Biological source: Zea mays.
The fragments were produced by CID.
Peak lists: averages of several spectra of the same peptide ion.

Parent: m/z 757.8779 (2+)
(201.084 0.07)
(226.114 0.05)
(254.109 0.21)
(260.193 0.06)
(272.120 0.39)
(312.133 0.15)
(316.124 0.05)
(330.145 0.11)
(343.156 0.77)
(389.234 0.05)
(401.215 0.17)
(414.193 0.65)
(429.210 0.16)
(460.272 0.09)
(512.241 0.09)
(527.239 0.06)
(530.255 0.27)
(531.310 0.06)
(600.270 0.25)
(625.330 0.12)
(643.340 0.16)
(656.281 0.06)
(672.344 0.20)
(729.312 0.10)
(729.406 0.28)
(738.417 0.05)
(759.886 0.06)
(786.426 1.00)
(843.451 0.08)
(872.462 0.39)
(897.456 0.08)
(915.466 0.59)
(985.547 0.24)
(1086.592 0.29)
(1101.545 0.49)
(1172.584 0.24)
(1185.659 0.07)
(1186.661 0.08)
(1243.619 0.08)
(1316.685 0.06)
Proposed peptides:
  (ac)-ASAAAWEGPTAAELK (prob. 99%)
Modified residues: acetylation on the N-terminus | Chemical formula: C67H103N17O23 | Bond coverage: 11 of 14 | Residues the ladder does not order: A1-S2, P9-T10, L14-K15
What each peak is: y2 (260.193), y3 (389.234), y4 (460.272), y5 (531.310), y7 (729.406), y8 (786.426), y9 (915.466), y10 (1101.545), y11 (1172.584), y12 (1243.619), b2 (201.084), b3 (272.120), b4 (343.156), b5 (414.193), b6 (600.270), b7 (729.312), y9-H2O (897.456), b3-H2O (254.109), internal WE (316.124)